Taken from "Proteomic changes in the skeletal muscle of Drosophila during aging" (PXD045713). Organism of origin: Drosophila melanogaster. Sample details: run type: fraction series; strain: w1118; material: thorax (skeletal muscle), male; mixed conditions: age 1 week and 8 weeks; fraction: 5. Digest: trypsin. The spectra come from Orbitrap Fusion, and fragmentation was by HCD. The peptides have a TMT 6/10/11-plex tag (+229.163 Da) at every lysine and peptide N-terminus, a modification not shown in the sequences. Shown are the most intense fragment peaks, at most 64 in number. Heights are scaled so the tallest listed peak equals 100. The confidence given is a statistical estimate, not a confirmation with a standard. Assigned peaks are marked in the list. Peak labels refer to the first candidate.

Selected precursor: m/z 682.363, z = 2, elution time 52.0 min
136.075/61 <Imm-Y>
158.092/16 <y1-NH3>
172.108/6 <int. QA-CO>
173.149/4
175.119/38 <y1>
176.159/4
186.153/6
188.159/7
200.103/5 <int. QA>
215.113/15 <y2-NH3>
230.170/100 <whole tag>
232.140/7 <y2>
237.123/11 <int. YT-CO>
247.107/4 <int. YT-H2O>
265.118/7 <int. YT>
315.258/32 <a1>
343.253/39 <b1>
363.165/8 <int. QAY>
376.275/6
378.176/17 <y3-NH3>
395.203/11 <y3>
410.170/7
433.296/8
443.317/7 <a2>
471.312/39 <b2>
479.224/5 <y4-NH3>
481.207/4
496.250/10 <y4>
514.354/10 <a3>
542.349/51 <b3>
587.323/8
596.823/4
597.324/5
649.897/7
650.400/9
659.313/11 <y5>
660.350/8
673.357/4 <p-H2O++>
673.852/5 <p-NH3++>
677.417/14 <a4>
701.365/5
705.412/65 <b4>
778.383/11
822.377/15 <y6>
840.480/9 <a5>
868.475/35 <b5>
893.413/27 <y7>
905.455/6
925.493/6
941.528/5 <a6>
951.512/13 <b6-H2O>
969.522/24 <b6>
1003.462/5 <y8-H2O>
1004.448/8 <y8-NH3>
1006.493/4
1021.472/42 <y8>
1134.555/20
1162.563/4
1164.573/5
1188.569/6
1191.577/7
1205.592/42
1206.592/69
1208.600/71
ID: LQAYYTYGR
Chance of being right: 99%
Modified residues: only the fixed ones
Chemical formula: C61[13C]4H95N14[15N]O17
Monoisotopic mass: 1362.7135 Da
Intensity explained: 69%
Precursor neutral mass: 1362.711 Da
Apparently also in the isolation window: ELDNFGVGER [z=2] - b3 587.32, b4 701.37, y7 778.38, b6 905.46, y9 1006.49